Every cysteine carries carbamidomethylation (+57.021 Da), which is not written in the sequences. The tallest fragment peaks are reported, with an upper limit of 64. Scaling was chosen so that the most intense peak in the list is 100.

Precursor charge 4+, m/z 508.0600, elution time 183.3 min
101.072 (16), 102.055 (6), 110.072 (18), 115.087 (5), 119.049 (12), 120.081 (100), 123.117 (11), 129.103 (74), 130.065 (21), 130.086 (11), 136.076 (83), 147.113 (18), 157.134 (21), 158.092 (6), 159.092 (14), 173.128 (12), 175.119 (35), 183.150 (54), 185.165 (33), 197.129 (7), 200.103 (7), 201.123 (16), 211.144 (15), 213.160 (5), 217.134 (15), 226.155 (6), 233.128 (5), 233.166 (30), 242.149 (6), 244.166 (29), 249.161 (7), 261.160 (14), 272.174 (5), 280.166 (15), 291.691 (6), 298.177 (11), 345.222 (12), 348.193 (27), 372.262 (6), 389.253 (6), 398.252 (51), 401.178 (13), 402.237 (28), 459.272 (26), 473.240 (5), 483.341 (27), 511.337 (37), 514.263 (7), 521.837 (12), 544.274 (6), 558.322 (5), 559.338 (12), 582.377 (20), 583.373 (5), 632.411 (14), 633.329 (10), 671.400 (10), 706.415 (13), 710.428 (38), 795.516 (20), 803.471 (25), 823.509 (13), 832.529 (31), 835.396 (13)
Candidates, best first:
#1 RLQIAQLYPISIFIKPK at M+1 (prob. 90%)
Mods: none; Chemical formula: C98H162N24O22; Calculated monoisotopic mass: 2027.2296 Da; Neutral mass: 2028.211 Da (M+1 peak); Order taken from the database: R1-Q3, P9-I10, S11-I12, F13-I14
Labelled peaks:
imm Q 101.072
imm F 120.081
y1-H2O 129.103
y1-NH3 130.086
imm Y 136.076
y1 147.113
y2-H2O 226.155
y2 244.166
internal PIS-H2O 280.166
b5^2 291.691
internal PIS 298.177
internal SIF 348.193
y3 372.262
internal FIK 389.253
b3 398.252
a4 483.341
b4 511.337
y9^2 521.837
b5 582.377
y5 632.411
b6 710.428
a7 795.516
b7 823.509
y7 832.529

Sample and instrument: The sample is from Homo sapiens. Experimental condition: material: fibroblast cells; treatment: interleukin 1-beta; extract: nuclear protein fraction; method: data-dependent LC-MS/MS, Q Exactive, label-free. Protein cleavage by trypsin. The peptide ions were fragmented by HCD.